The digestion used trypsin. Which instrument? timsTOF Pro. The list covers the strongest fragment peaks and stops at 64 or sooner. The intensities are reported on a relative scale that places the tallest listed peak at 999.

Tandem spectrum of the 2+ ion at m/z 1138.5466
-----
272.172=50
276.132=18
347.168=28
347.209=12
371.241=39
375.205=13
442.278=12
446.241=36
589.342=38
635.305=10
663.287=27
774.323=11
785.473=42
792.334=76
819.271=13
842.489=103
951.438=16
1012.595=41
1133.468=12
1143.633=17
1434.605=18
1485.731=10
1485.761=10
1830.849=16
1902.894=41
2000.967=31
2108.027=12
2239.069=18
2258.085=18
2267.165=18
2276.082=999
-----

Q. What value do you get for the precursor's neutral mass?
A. 2275.079 Da, the result of (m/z minus 1.00728) times 2.

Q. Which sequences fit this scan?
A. GFAVAGC(+57.02)EPDEMGIGPVFAVPR
Match confidence: 99%

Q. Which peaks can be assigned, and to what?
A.
2276.082 precursor
842.489 y8
792.334 b8
272.172 y2
785.473 y7
1012.595 y10
371.241 y3
589.342 y5
446.241 b5
2000.967 y19
663.287 b7
276.132 b3
1434.605 b14
1143.633 y11
951.438 y18 2+
1830.849 y17
375.205 b4
442.278 y4
347.209 a4
1133.468 b11
774.323 b8-H2O